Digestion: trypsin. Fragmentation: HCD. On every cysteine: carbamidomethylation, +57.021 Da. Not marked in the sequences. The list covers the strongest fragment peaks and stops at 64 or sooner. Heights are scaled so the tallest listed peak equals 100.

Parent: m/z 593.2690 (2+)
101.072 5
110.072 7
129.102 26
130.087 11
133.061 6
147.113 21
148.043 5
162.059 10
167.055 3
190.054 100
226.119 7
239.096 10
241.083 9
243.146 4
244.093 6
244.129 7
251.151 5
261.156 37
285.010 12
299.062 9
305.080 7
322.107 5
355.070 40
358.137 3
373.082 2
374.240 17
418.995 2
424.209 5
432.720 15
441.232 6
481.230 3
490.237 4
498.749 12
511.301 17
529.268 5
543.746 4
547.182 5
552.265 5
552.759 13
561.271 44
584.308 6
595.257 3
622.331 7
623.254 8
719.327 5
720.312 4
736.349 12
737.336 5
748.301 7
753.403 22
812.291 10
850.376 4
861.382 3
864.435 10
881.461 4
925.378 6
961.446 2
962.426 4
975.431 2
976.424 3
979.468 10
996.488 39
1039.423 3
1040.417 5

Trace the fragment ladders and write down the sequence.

Converting the precursor at m/z 593.2690 (2+) to neutral mass gives 1184.523 Da.

y ladder from the C-terminus, baseline water + proton = 19.018:
y1 147.113: +128.095 = K
y2 261.156: +114.043 = N
y3 374.240: +113.084 = L/I
y4 511.301: +137.061 = H
y6 753.403: +242.102 = possibly N + Q
y7 881.461: +128.058 = Q
y8 996.488: +115.027 = D
MH+ minus the last y ion: 189.04 = M(+15.99) with the terminal +42.01

b fragments, read from the N-terminus, starting with one proton (1.007):
b1 190.054: +189.047 = M(+15.99) with the terminal +42.01
b2 305.080: +115.026 = D
b4 547.182: +242.102 = possibly N + Q
b6 812.291: +265.109 = possibly H + Q
b7 925.378: +113.087 = L/I
b8 1039.423: +114.045 = N
(MH+ - H2O) less the final b ion: 128.10 = K

The complement of y 753.403 lies 114.05 from b 547.182: N
The complement of y 511.301 lies 128.06 from b 547.182: Q

Peptide match [+42.0106]-M[+15.9949]DQNQHLNK; calc. mass 1184.524 Da. The masses do not tell L from I, so that choice is not read from the ladders.

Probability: 0.99
Fragment ions: [(147.113, "y1"), (261.156, "y2"), (374.240, "y3"), (511.301, "y4"), (753.403, "y6"), (881.461, "y7"), (441.232, "y7 2+"), (996.488, "y8"), (498.749, "y8 2+"), (190.054, "b1"), (305.080, "b2"), (547.182, "b4"), (812.291, "b6"), (925.378, "b7"), (1039.423, "b8"), (129.102, "y1-H2O"), (130.087, "y1-NH3"), (243.146, "y2-H2O"), (244.129, "y2-NH3"), (622.331, "y5-NH3"), (864.435, "y7-NH3"), (432.720, "y7-NH3 2+"), (979.468, "y8-NH3"), (490.237, "y8-NH3 2+"), (241.083, "b2-CH4SO"), (748.301, "b6-CH4SO"), (861.382, "b7-CH4SO"), (975.431, "b8-CH4SO"), (162.059, "a1"), (561.271, "prec-CH4SO 2+"), (244.093, "internal DQ"), (251.151, "internal HL"), (358.137, "internal DQN"), (101.072, "imm Q"), (110.072, "imm H")]